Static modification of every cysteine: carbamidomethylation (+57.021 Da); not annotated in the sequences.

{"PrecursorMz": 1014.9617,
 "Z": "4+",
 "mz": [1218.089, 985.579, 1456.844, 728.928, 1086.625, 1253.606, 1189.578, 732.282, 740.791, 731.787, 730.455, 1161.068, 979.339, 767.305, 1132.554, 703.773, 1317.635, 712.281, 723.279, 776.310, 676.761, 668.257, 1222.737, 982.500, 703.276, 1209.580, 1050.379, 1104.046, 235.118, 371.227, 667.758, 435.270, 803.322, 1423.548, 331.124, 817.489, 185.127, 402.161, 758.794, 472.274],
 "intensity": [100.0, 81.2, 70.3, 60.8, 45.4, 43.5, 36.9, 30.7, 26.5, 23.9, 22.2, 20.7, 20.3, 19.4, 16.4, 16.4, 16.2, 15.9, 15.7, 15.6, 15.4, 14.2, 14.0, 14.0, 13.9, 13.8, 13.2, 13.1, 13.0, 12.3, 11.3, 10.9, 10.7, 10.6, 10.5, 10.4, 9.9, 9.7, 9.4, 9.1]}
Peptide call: no peptide assigned

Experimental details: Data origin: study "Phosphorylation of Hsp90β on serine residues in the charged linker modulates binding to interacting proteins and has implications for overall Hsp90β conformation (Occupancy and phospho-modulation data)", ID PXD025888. Species sampled: Homo sapiens. The peptides were measured on Orbitrap Fusion.